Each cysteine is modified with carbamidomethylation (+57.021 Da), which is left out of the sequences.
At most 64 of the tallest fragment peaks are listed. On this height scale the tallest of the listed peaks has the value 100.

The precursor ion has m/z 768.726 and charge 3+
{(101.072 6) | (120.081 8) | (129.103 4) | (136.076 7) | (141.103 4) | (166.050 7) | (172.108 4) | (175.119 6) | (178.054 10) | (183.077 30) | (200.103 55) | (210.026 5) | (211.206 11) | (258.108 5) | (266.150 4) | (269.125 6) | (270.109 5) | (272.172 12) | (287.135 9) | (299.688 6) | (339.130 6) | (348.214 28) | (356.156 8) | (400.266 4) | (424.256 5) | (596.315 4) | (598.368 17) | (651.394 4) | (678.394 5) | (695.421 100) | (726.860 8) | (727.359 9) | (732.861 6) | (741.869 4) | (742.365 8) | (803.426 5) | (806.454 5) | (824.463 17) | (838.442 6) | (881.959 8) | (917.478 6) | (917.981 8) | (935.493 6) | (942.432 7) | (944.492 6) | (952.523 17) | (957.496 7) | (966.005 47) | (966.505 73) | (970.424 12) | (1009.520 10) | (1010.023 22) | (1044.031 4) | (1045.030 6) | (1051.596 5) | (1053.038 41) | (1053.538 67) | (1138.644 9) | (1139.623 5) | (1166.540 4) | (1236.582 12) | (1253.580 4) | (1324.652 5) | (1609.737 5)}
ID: none found
Observed mass: 2303.156 Da

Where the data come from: The sample was prepared from Homo sapiens. Sample details: strain: SK-LMS-1; material: cell lysate; genotype: HDAC4-GFP expression; treatment: HDAC4-GFP pull-down (GFP-Trap beads); extract: immunoprecipitate, in-gel trypsin digest; method: nano LC-MS/MS, Top20 data-dependent acquisition. The enzyme used for digestion was trypsin. Fragmentation by HCD.